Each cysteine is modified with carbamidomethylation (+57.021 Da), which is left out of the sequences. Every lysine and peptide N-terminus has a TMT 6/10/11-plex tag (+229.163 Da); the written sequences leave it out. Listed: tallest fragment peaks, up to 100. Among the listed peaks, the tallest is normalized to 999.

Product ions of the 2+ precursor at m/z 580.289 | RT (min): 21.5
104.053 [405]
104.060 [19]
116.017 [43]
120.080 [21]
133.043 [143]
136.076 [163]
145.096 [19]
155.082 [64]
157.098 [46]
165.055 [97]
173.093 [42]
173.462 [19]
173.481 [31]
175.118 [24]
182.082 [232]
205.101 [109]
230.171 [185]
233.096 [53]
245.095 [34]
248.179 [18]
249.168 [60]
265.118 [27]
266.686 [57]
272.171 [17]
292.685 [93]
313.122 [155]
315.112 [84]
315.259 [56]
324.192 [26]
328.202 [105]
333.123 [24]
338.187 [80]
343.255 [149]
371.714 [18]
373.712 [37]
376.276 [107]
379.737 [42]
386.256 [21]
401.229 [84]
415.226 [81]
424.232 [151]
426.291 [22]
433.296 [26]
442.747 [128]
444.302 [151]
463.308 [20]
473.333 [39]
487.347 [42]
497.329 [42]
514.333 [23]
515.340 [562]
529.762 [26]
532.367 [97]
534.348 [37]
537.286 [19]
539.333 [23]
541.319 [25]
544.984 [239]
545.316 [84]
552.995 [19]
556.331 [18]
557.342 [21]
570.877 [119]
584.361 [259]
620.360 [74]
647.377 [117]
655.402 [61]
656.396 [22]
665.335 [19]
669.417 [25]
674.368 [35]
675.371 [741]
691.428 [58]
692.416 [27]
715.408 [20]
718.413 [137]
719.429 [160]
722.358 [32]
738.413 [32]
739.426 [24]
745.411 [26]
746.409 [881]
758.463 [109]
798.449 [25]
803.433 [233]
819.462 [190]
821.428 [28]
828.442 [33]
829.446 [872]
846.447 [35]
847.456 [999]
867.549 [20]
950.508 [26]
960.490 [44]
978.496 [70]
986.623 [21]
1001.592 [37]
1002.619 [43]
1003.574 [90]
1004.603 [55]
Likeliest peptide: ITACATMY
Conf.: 0.99
Lower-ranked matches: none
Molecular formula: C47[13C]4H83N10[15N]O15S2 | Calculated mass: 1158.5616 Da | Share of listed intensity explained: 63% | Backbone bonds with an ion: 7 of 7 | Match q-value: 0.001 | Observed mass: 1158.563 Da | Termini: one end was not made by the enzyme
Identified fragments: 104.053 imm(M); 133.043 imm(C(cam)); 136.076 imm(Y); 145.096 int(TA-CO); 155.082 int(TA-H2O); 173.093 int(TA); 182.082 y1; 205.101 int(TM-CO); 230.171 intact tag; 233.096 int(TM); 313.122 y2; 315.112 int(TAC-H2O); 315.259 a1; 333.123 int(TAC); 343.255 b1; 426.291 b2-H2O; 444.302 b2; 487.347 a3; 497.329 b3-H2O; 515.340 b3; 647.377 a4; 675.371 b4; 718.413 a5; 746.409 b5; 819.462 a6; 829.446 b6-H2O; 847.456 b6; 950.508 a7; 960.490 b7-H2O; 978.496 b7

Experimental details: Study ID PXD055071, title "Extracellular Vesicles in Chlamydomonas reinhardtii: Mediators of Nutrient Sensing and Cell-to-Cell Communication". Taxonomy: Chlamydomonas reinhardtii. Peptides were generated by digestion with trypsin. The instrument in this experiment was Orbitrap Fusion; ions were fragmented by HCD.